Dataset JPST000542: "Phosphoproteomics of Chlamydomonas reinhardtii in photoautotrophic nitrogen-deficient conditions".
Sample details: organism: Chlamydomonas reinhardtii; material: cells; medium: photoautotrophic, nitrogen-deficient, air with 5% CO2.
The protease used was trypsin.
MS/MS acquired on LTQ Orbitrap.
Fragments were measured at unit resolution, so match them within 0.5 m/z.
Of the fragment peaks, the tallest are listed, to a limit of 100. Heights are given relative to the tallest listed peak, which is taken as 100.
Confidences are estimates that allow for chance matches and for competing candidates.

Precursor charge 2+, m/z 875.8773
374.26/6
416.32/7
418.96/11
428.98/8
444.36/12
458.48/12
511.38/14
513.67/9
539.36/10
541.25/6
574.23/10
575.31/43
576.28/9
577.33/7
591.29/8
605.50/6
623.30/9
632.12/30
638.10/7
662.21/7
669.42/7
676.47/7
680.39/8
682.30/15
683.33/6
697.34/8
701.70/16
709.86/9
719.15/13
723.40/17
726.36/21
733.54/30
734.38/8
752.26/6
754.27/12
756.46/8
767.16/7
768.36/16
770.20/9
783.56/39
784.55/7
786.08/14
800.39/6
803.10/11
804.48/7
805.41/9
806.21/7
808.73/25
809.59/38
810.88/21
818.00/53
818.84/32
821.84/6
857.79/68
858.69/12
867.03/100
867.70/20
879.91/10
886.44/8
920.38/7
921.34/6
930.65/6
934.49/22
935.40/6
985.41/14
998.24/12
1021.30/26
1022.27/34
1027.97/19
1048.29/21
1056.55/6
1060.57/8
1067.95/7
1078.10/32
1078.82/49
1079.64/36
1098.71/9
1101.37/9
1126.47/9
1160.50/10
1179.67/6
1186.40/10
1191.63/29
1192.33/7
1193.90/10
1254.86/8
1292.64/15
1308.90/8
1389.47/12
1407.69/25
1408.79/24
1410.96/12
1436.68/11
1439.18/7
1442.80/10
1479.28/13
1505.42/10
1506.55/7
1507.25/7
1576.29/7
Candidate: S[Phospho]M[Oxidation]GSTLGSSGGGAM[Oxidation]LVAR
Match confidence: 75%
Also possible: SM[Oxidation]GS[Phospho]TLGSSGGGAM[Oxidation]LVAR (20%)
Localization is not certain.
Precursor neutral mass: 1749.740 Da
Labelled peaks, taking the likeliest candidate:
mz,ion
867.03,precursor-H2O(2+)
1078.82,y12
575.31,b6-H3PO4
783.56,y17-H2O(2+)
1079.64,y12 13C
632.12,b7-H3PO4
733.54,y7
1191.63,y13
1021.30,y11
1407.69,b16-H3PO4
1408.79,b16-H3PO4 13C
934.49,y10
1292.64,y14
511.38,y11(2+)
719.15,y16(2+) or b8-H3PO4
458.48,y4
1436.68,y16
1505.42,b16
576.28,b6-H3PO4 13C
734.38,y7 13C
1060.57,y12-H2O
886.44,b9-H2O
920.38,b11-H3PO4
1506.55,b16 13C
676.47,y6
605.50,y5
935.40,y10 13C